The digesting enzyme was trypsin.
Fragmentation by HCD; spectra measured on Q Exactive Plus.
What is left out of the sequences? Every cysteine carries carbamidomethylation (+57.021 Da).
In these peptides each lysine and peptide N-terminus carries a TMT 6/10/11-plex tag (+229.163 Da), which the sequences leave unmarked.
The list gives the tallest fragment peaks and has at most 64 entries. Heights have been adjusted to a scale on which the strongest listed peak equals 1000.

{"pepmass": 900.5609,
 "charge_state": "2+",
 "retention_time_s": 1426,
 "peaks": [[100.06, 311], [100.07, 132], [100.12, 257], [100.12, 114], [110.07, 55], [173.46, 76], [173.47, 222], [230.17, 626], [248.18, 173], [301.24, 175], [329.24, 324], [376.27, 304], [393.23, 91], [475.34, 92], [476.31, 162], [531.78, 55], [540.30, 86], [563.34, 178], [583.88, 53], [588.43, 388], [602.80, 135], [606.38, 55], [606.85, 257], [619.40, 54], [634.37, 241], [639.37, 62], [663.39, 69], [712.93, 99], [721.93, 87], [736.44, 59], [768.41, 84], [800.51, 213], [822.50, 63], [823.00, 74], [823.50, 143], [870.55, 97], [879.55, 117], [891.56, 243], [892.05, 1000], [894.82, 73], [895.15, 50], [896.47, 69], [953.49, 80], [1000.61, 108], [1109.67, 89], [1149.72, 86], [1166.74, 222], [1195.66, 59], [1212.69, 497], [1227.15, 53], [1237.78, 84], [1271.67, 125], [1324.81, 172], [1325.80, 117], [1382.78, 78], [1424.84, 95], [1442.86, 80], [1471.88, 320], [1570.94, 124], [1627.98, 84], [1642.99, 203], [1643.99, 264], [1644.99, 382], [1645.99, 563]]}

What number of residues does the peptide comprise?
The peptide has 12 residues.

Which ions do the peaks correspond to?
y(1) (376.27); y(2) (475.34); y(3) (588.43); y(5) (800.51); y(8) (1166.74); y(8)++ (583.88); y(9) (1237.78); y(9)++ (619.40); y(10) (1324.81); y(11) (1471.88); y(11)++ (736.44); b(1) (329.24); b(2) (476.31); b(3) (563.34); b(4) (634.37); b(7) (1000.61); b(9) (1212.69); b(9)++ (606.85); b(10)++ (663.39); b(11) (1424.84); b(11)++ (712.93); y(8)-NH3 (1149.72); b(9)-NH3 (1195.66); a(1) (301.24); precursor-H2O++ (891.56); precursor-NH3++ (892.05); intact tag (230.17)

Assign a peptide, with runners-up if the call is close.
VFSAPIRPDIVK
Probability: 99%
Could also be: -

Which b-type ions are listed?
b1, b2, b3, b4, b7, b9, b10 and b11.

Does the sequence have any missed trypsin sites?
None.

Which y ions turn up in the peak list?
y1, y2, y3, y5, y8, y9, y10 and y11.

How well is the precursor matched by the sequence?
The m/z should be 900.5610 in theory, so the error is -0.1 ppm.